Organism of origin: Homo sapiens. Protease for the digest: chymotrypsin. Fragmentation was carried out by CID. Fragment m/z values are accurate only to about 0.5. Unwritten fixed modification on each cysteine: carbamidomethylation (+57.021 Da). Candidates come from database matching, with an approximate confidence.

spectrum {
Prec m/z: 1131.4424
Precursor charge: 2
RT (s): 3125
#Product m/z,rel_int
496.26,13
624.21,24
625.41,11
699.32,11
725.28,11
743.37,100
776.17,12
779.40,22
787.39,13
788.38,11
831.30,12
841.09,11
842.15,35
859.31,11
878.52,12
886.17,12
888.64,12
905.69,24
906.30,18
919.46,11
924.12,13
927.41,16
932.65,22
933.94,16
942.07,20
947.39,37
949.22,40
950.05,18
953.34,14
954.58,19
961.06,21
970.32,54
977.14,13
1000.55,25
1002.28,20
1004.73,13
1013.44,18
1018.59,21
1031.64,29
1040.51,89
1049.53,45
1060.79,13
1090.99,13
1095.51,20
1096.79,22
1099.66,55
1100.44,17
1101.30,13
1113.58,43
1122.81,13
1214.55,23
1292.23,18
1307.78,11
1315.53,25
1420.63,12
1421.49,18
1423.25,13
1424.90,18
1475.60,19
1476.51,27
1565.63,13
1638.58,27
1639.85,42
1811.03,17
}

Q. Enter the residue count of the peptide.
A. The peptide has 20 residues.

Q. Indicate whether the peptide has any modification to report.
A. Yep: oxidation on M4.

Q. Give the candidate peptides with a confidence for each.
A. CVGM[Oxidation]SKYQEDTCYGDAGSAF (confident, 99%)

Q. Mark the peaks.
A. 624.21 = y7, 787.39 = y8, 842.15 = b7, 947.39 = y9, 953.34 = b8-NH3, 970.32 = b8, 1099.66 = b9, 1214.55 = b10, 1292.23 = y12, 1315.53 = b11, 1420.63 = y13, 1475.60 = b12, 1565.63 = y14-H2O, 1638.58 = b13

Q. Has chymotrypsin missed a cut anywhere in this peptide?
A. 2 found, after Y7 and Y13.

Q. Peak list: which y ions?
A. y7, y8, y9, y12 and y13.

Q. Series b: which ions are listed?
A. b7, b8, b9, b10, b11, b12 and b13.

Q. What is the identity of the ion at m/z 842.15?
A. m/z 842.15 = b7; the first 7 residues (CVGMSKY), charge 1+.